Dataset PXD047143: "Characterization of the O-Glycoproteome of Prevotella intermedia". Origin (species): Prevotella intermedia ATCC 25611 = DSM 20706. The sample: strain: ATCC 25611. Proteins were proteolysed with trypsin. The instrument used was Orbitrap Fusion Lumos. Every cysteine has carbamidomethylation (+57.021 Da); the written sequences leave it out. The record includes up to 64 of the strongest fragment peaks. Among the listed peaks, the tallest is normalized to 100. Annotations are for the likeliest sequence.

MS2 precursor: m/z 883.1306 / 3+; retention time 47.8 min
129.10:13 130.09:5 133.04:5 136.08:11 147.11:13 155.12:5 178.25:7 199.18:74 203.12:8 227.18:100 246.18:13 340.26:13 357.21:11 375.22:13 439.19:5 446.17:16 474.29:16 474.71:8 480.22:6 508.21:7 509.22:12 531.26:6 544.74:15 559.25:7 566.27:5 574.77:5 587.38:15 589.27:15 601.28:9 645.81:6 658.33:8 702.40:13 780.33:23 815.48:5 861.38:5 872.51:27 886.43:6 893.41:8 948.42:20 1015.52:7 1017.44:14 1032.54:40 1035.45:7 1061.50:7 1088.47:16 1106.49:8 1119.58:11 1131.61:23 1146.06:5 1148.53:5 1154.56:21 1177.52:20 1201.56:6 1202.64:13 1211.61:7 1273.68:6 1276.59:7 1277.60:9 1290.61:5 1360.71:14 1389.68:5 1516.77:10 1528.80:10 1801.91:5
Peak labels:
b2: 227.18
a2: 199.18
y9: 1032.54
y8: 872.51
y10: 1131.61
y23^2: 1154.56
internal CGLD: 446.17
y4: 474.29
y5: 587.38
y13: 1360.71
y1: 147.11
y6: 702.40
y1-H2O: 129.10
y11: 1202.64
y3: 375.22
b3: 340.26
y2: 246.18
y3-H2O: 357.21
b11: 1119.58
b16: 1516.77
y15: 1528.80
y9-NH3: 1015.52
internal PDSAH: 508.21
y12: 1273.68
y1-NH3: 130.09
y7: 815.48
imm(C(cam)): 133.04
y23-NH3^2: 1146.06
Possible identities:
  IIIPDSAHGTNPASAAVCGLDIVEVK | very strong
Mods: only the fixed ones
Theoretical neutral mass: 2646.3687 Da
Share of listed intensity explained: 62%
Cleavages seen: 16 of 25
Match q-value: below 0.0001
From protein: Probable glycine dehydrogenase (decarboxylating) subunit 2 (gcvPB, A0A0S3UHW8)
Location: 163-188
Organism: Prevotella intermedia
Order not shown by the fragments: P4-N11, P12-A13